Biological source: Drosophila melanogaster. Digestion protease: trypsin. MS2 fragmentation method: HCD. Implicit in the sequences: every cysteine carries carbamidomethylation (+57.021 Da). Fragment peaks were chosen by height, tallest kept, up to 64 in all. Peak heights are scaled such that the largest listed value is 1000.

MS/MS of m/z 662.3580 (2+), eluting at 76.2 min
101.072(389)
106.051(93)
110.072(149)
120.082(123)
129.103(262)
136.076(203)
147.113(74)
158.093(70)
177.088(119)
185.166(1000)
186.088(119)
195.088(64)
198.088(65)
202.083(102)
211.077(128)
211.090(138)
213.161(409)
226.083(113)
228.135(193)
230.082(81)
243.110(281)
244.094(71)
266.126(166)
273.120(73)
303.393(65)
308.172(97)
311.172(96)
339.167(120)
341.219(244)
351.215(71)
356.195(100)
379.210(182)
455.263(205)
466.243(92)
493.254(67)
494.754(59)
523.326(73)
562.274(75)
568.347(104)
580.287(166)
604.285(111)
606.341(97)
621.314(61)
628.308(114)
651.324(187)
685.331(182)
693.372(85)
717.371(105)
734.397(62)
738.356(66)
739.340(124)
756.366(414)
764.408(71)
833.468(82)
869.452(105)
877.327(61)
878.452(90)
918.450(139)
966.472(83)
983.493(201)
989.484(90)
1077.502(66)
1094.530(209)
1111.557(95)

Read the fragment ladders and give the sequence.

Precursor record: m/z 662.3580 | charge 2+ | neutral mass 1322.701 Da.

y ions in order from the C-terminus, measured from water plus a proton (19.018):
y1 106.051: +87.033 = S
y2 177.088: +71.037 = A
y(n) 628.308: +451.220 = unidentified residues
y(n) 685.331: +57.023 = G
y(n) 756.366: +71.035 = A
y(n) 869.452: +113.086 = L/I
y(n) 983.493: +114.041 = N
y(n) 1111.557: +128.064 = Q
Last y ion to MH+: 212.15 = tentatively L/I + V, order unknown

b fragments, read from the N-terminus, starting with one proton (1.007):
b2 213.161: +212.154 = tentatively L/I + V, order unknown
b3 341.219: +128.058 = Q
b4 455.263: +114.044 = N
b5 568.347: +113.084 = L/I
b(n) 833.468: +265.121 = tentatively H + Q, order unknown

Given the precursor mass, the b ion at 833.468 and the y ion at 628.308 break bonds that are 137.06 apart: H
Given the precursor mass, the b ion at 833.468 and the y ion at 177.088 break bonds that are 314.16 apart: tentatively K + W, order unknown

These steps get as far as [212.154]QNLAGH[314.16]AS, leaving the gaps open. I and L are not distinguished.

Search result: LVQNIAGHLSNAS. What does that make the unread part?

212.154: LV, 212.152 by calculation
314.16: LSN, 314.159 by calculation
Its calculated mass is 1322.694 Da, and the precursor gives 1322.701.

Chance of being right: 99%
Ion assignments:
101.07  Q immonium
106.05  y1
110.07  H immonium
158.09  internal-NA-CO
177.09  y2
185.17  a2
186.09  internal-NA
195.09  internal-GH
202.08  internal-SN
213.16  b2
228.14  internal-VQ
243.11  internal-QN
266.13  internal-AGH
273.12  y3-H2O
308.17  internal-GHL
341.22  b3
356.20  internal-QNI
379.21  internal-IAGH
455.26  b4
568.35  b5
628.31  y6
685.33  y7
738.36  y8-H2O
739.34  y8-NH3
756.37  y8
833.47  b8
869.45  y9
966.47  y10-NH3
983.49  y10
1094.53  y11-NH3
1111.56  y11